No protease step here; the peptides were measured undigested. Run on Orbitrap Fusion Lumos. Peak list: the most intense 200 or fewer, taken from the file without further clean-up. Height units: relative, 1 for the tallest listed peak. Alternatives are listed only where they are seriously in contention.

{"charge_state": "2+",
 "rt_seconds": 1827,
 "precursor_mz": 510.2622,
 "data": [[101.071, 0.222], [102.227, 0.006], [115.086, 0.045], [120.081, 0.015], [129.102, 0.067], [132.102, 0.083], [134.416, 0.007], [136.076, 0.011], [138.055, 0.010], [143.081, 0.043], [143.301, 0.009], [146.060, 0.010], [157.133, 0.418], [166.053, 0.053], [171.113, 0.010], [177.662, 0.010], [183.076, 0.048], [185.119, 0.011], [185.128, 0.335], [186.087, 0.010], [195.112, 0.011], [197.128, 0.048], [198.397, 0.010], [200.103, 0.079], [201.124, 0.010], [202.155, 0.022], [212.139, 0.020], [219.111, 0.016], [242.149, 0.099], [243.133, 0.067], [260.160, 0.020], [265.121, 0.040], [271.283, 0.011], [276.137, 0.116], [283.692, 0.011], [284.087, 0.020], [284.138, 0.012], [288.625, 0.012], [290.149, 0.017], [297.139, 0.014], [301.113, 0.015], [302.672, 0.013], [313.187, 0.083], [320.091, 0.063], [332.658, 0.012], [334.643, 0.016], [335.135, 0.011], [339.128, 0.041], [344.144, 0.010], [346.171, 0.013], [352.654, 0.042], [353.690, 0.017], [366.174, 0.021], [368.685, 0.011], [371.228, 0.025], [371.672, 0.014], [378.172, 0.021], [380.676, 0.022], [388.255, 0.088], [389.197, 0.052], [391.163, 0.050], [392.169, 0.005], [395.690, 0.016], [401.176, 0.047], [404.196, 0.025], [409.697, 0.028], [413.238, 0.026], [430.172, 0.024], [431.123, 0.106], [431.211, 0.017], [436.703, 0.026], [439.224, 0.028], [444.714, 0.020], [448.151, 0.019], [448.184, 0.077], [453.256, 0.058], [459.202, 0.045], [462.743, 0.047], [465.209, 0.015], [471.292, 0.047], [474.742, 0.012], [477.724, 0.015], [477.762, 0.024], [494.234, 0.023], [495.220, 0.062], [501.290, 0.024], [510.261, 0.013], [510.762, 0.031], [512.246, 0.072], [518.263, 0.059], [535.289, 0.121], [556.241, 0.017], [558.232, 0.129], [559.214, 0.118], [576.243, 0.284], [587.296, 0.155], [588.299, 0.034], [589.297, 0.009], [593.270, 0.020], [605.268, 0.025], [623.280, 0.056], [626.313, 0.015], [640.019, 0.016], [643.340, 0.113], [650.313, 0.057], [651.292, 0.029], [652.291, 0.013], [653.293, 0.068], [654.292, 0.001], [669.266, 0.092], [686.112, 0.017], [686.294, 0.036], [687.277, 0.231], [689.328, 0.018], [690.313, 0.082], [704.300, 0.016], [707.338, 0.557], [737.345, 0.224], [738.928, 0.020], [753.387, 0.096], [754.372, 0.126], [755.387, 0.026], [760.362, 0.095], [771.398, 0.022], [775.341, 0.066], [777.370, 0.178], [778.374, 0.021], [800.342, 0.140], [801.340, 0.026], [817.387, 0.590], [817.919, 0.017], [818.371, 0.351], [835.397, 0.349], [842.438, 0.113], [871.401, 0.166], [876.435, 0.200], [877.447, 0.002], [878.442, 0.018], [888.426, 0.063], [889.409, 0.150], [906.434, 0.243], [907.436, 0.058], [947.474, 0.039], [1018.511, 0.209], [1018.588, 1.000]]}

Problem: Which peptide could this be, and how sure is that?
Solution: LAQGDM[Oxidation]KQL (very high, 99%)

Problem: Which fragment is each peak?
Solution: imm(Q) 101.071, y1 132.102, a2 157.133, b2 185.128, int(QG) 186.087, int(AQ) 200.103, y2-H2O 242.149, y2-NH3 243.133, y2 260.160, int(M[Oxidation]K) 276.137, int(QGD) 301.113, b3 313.187, int(GDM[Oxidation]) 320.091, y3-NH3 371.228, y3 388.255, int(DM[Oxidation]K) 391.163, int(DM[Oxidation]K) 13C 392.169, int(M[Oxidation]KQ) 404.196, b8(2+) 444.714, int(QGDM[Oxidation]) 448.151, int(GDM[Oxidation]K) 448.184, y4-CH4SO 471.292, prec(2+) 510.261, y4-NH3 518.263, y4 535.289, y6-CH4SO 643.340, y5 650.313, y6-H2O 689.328, y6-NH3 690.313, y6 707.338, b7 760.362, y7-CH4SO 771.398, y7-H2O 817.387, y7-NH3 818.371, y7 835.397, y8-CH4SO 842.438, b8-NH3 871.401, b8 888.426, y8-NH3 889.409, y8 906.434, y8 13C 907.436

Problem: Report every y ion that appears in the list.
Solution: y1, y2, y3, y4, y5, y6, y7 and y8.

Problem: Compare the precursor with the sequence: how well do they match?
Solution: The theoretical value, m/z 510.2631, yields a relative error of -1.8 ppm.